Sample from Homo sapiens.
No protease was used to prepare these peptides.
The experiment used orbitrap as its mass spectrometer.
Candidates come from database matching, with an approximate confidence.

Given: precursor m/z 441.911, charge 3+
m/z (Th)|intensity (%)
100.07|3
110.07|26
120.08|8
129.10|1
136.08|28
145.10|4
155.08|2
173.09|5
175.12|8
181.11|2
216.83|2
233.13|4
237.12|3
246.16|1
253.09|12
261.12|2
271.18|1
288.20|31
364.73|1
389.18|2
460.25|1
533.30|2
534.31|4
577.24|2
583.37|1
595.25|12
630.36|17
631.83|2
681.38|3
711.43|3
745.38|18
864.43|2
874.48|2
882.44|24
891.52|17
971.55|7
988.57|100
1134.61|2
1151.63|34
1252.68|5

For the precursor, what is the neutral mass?
The m/z less the proton mass (1.00728), all multiplied by 3, is 1322.711 Da.

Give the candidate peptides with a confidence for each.
1) ATYPYQVVRAR, 99%

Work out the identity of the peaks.
175.12 y1, 246.16 y2, 364.73 y6²⁺, 891.52 y7, 988.57 y8, 1151.63 y9, 1252.68 y10, 173.09 b2, 583.37 y5-NH3, 711.43 y6-NH3, 874.48 y7-NH3, 971.55 y8-NH3, 1134.61 y9-NH3, 155.08 b2-H2O, 145.10 a2, 233.13 internal YP-CO, 261.12 internal YP, 389.18 internal PYQ, 136.08 imm Y